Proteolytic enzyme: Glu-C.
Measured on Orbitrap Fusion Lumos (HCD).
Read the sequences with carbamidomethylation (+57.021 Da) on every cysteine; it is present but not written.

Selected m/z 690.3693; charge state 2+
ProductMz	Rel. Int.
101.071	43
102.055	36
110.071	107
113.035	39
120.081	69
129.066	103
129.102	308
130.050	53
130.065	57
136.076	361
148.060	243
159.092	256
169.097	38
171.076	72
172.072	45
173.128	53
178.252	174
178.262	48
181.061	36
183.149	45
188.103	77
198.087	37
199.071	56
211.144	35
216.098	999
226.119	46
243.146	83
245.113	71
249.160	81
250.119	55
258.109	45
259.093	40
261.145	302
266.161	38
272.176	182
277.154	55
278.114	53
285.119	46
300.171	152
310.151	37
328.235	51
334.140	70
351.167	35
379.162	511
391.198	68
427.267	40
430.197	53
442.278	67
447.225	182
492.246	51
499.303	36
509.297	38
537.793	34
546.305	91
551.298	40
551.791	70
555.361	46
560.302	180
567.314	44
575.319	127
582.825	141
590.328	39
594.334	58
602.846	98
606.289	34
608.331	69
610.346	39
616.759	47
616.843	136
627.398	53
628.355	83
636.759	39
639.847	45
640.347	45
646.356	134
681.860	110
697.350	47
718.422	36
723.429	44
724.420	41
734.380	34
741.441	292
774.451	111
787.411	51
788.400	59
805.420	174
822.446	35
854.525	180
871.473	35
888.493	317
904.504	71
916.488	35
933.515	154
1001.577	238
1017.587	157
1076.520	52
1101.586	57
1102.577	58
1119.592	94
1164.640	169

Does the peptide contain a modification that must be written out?
No.

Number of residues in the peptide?
Length: 11 residues.

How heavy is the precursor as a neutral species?
The m/z less the proton mass (1.00728), all multiplied by 2, is 1378.724 Da.

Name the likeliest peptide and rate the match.
TNYLNKAKWLE
Conf.: near certain

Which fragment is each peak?
- 102.055: imm(E)
- 130.050: y1-H2O
- 136.076: imm(Y)
- 148.060: y1
- 159.092: imm(W)
- 188.103: a2
- 198.087: b2-H2O
- 199.071: b2-NH3
- 216.098: b2
- 243.146: internal-NK
- 249.160: internal-YL-CO
- 250.119: internal-NY-CO
- 261.145: y2
- 272.176: internal-WL-CO
- 277.154: internal-YL
- 278.114: internal-NY
- 300.171: internal-WL
- 328.235: internal-KAK
- 351.167: a3
- 379.162: b3
- 391.198: internal-NYL
- 427.267: internal-LNKA
- 442.278: internal-NKAK
- 447.225: y3
- 492.246: b4
- 499.303: internal-AKWL
- 551.298: b9-H2O++
- 551.791: b9-NH3++
- 560.302: b9++
- 575.319: y4
- 582.825: y9++
- 606.289: b5
- 608.331: b10-NH3++
- 616.843: b10++
- 639.847: y10++
- 640.347: y10++ isotope
- 646.356: y5
- 681.860: precursor-NH3++
- 734.380: b6
- 774.451: y6
- 787.411: b7-H2O
- 788.400: b7-NH3
- 805.420: b7
- 871.473: y7-NH3
- 888.493: y7
- 916.488: b8-NH3
- 933.515: b8
- 1001.577: y8
- 1101.586: b9-H2O
- 1102.577: b9-NH3
- 1119.592: b9
- 1164.640: y9